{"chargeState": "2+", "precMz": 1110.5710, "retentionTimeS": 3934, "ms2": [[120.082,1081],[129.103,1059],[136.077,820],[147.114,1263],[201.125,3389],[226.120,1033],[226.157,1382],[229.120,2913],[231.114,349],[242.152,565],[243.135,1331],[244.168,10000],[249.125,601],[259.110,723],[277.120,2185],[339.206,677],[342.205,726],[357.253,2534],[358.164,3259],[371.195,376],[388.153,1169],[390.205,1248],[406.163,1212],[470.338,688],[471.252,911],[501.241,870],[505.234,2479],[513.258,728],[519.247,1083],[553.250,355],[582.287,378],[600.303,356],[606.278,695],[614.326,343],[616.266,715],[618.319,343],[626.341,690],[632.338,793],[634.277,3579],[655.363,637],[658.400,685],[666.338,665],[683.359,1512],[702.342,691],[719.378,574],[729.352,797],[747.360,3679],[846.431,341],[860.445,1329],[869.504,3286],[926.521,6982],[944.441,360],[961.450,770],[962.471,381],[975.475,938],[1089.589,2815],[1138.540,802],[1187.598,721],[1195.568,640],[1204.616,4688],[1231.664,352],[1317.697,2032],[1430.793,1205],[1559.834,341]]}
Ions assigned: 147.114 -> y1, 244.168 -> y2, 357.253 -> y3, 470.338 -> y4, 658.400 -> y6, 869.504 -> y8, 926.521 -> y9, 1089.589 -> y10, 1204.616 -> y11, 1317.697 -> y12, 1430.793 -> y13, 1559.834 -> y14, 129.103 -> y1-H2O, 226.157 -> y2-H2O, 1187.598 -> y11-NH3, 201.125 -> internal DI-CO, 229.120 -> internal DI, 243.135 -> internal IE, 249.125 -> internal EF-CO, 259.110 -> internal EF-H2O, 277.120 -> internal EF, 342.205 -> internal LLD, 358.164 -> internal DIE, 388.153 -> internal EFE-H2O, 390.205 -> internal IEF, 406.163 -> internal EFE, 471.252 -> internal ELLD, 505.234 -> internal DIEF, 519.247 -> internal IEFE, 626.341 -> internal PNGMLL, 120.082 -> imm. F, 136.077 -> imm. Y
ID: RDIEFELLDYGPNGMLLPK (0.90)
Mass error: -1.0 ppm
Bond coverage: 12 of 18
Protein match: Ectonucleotide pyrophosphatase/phosphodiesterase family member 7 (ENPP7, Q6UWV6)
Location: 271-289
Neutral mass: 2219.127 Da
Stretches of unproven order: R1-F5, P12-N13, G14-M15

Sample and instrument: Sample: Homo sapiens. Frag. method: HCD.